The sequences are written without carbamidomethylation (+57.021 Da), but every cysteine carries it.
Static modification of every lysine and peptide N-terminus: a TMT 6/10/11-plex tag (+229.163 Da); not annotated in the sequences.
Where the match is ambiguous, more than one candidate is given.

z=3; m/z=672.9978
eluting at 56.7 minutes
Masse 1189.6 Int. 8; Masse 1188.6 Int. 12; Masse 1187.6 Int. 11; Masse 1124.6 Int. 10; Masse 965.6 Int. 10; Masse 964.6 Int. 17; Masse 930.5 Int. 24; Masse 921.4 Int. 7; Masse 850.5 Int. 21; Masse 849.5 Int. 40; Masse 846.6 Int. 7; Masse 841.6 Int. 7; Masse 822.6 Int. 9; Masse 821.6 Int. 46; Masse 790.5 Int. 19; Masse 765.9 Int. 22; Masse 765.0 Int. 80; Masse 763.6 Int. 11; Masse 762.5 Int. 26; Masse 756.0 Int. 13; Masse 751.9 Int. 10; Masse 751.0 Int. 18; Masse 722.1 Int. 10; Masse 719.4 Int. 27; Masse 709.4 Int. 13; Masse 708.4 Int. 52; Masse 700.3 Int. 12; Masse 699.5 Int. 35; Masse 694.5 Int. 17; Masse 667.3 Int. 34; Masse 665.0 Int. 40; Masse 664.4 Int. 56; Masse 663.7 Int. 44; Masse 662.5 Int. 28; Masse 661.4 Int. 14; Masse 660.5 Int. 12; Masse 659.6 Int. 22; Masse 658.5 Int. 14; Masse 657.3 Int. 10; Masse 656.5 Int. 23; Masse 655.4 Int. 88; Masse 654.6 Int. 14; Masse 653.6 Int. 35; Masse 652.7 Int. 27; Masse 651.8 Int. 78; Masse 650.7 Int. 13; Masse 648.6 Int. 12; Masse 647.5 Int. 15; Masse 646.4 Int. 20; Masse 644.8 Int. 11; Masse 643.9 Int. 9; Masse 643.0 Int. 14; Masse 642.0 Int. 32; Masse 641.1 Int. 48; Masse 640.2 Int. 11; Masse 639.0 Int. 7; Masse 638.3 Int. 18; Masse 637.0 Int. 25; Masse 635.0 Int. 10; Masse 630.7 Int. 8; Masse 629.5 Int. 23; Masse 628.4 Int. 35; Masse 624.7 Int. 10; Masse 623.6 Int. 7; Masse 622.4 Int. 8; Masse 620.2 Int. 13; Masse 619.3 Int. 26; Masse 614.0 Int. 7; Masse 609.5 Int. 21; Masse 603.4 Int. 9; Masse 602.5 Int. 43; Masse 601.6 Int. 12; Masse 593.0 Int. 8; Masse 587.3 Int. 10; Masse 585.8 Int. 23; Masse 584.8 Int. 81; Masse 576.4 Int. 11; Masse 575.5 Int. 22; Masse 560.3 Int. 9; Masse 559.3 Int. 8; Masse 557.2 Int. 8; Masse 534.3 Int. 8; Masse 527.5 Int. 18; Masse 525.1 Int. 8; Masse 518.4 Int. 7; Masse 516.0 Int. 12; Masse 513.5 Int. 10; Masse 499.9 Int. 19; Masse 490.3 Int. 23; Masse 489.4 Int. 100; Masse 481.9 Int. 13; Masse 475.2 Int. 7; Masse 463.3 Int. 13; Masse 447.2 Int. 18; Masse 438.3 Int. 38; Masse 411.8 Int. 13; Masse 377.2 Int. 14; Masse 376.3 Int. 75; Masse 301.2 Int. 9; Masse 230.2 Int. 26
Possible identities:
- AHHCSACDSCILK (prob. 99%)
Modifications: only the fixed ones | Calculated monoisotopic mass: 2015.9745 Da | Mass error: -1.5 ppm | Matched intensity: 42% | Bonds covered: 11 of 12 | Protein match: Palmitoyltransferase ZDHHC20 (ZDHHC20, Q5W0Z9) | Location: 139-151 | Order taken from the database: C4-S5
Identified fragments: [(489.4, "y2"), (584.8, "b8(2+)"), (765.0, "b11(2+)"), (376.3, "y1"), (708.4, "b10(2+)"), (821.6, "b12(2+)"), (602.5, "y3"), (849.5, "y5"), (438.3, "b2"), (699.5, "b10-H2O(2+)"), (628.4, "b9(2+)"), (667.3, "parent-H2O(3+)"), (619.3, "b9-H2O(2+)"), (762.5, "y4"), (490.3, "y2 M+1"), (850.5, "y5 M+1"), (790.5, "y11(2+)"), (447.2, "b6(2+)"), (527.5, "b7(2+) or y11(3+)"), (964.6, "y6"), (377.2, "y1 M+1"), (411.8, "b5(2+)"), (756.0, "b11-H2O(2+)"), (763.6, "y4 M+1"), (1124.6, "y7"), (722.1, "y10(2+)"), (965.6, "y6 M+1"), (301.2, "b1"), (603.4, "y3 M+1"), (518.4, "b7-H2O(2+)")]

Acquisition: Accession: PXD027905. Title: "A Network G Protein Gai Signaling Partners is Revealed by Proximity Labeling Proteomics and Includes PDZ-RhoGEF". The sample under study is from Homo sapiens. Cleaved with trypsin. Acquired on Orbitrap Fusion with CID. Fragment tolerance: 0.5 m/z.